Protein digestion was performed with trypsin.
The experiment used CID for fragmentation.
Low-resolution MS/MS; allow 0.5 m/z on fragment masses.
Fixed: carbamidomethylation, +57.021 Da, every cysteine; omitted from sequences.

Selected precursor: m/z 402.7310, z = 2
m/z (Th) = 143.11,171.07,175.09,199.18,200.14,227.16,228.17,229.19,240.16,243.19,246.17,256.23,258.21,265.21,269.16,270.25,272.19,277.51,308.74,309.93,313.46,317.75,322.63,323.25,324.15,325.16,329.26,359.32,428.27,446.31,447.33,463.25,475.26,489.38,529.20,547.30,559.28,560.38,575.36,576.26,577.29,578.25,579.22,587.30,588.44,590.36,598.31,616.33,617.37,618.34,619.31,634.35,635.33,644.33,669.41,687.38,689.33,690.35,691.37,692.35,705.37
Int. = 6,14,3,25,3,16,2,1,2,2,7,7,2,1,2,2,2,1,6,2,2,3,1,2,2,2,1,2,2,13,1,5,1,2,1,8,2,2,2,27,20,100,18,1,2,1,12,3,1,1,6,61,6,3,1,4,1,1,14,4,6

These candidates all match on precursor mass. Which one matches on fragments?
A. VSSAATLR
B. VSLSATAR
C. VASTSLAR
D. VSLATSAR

C, VASTSLAR.

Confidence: 0.99
Matched peaks: y1 at 175.09 | y2 at 246.17 | y4 at 446.31 | y5 at 547.30 | y6 at 634.35 | y6^2 at 317.75 | y7 at 705.37 | b2 at 171.07 | b3 at 258.21 | y6-18 at 616.33 | y7-18 at 687.38 | a2 at 143.11 | y4 iso1 at 447.33 | y6-18 iso1 at 617.37 | y6 iso1 at 635.33